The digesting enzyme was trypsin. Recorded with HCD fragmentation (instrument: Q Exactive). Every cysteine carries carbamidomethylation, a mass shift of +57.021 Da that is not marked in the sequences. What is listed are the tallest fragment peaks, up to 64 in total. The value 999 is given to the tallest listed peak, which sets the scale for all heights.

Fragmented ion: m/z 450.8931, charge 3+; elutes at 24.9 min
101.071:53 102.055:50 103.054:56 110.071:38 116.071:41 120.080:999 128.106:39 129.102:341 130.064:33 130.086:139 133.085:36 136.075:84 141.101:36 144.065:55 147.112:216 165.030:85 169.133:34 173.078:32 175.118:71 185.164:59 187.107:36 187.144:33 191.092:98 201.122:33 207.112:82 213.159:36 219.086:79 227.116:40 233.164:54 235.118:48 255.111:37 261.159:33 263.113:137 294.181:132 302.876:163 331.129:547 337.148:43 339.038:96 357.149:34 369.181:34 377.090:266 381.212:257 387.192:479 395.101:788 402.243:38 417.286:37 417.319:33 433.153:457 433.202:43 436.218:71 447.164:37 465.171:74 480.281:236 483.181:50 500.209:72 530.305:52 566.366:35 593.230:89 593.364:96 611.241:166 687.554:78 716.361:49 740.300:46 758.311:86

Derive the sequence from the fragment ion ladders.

Precursor m/z 450.8931 at 3+ works out to 1349.657 Da neutral mass.

Stepping through the y ions from the C-terminus, beginning from water plus a proton (19.018):
y1 147.112: +128.094 = K
y2 294.181: +147.069 = F
y3 381.212: +87.031 = S
y4 480.281: +99.069 = V
y5 593.364: +113.083 = L/I
Between the last y ion and the whole peptide (MH+): 757.30 = an unassigned stretch

b ions, from the N-terminus, starting at a proton (1.007):
b1 144.065: +143.058 = T with the terminal +42.01
b? 483.181: +339.116 = an unassigned stretch
b? 611.241: +128.060 = Q
b? 758.311: +147.070 = F

These singly charged ions give only part of the sequence: [Acetyl]-T[339.116]QFLVSFK. L = Leu or Ile.

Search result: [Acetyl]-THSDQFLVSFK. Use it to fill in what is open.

HSD weighs 339.118, for the gap of 339.116.
Whole peptide: calculated 1349.662 Da, measured 1349.657.

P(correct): 90%
Identified fragments: 101.071 imm. Q; 110.071 imm. H; 116.071 a1; 120.080 imm. F; 129.102 y1-H2O; 130.086 y1-NH3; 144.065 b1; 147.112 y1; 263.113 b2-H2O; 294.181 y2; 381.212 y3; 465.171 b4-H2O; 480.281 y4; 483.181 b4; 593.230 b5-H2O; 593.364 y5; 611.241 b5; 740.300 b6-H2O; 758.311 b6